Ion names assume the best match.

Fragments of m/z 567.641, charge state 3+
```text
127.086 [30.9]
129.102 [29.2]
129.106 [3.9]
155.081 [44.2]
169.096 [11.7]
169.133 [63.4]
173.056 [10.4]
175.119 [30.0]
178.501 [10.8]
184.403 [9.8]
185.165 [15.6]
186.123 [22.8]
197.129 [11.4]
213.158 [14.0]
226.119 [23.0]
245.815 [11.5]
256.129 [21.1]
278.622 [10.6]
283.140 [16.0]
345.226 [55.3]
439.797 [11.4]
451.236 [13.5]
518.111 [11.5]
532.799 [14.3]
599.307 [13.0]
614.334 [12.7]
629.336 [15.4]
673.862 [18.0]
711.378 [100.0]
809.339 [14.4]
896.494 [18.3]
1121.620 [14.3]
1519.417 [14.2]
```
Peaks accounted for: y1+ +R = 175.119, y3+ +GL = 345.226, y6+ +GPD = 614.334, y7+ +P = 711.378, y9+ +GK = 896.494, y11++ +PA = 532.799, y12+ +G = 1121.620, y15++ +GPA = 673.862, b3+ +TGP = 256.129, internal-GPA = 226.119, internal-GPAG = 283.140
Best hit: TGPVGPAGPAGKPGPDGLR
Confidence: confident
Chemical formula: C74H121N23O23 | Calculated mass: 1699.9006 Da | Bonds covered: 9 of 18 | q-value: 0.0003 | From protein: Collagen type XI alpha 2 chain (Col11a2, A0ABK0M6S3) | Location: 1487-1505 | Neutral mass: 1699.901 Da

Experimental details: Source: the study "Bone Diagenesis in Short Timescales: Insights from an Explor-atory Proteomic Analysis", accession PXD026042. Derived from Rattus rattus. Experimental condition: material: limb bone; extract: acid-insoluble guanidine hydrochloride extract. The protein sample was treated with trypsin for digestion. Recorded on Q Exactive HF.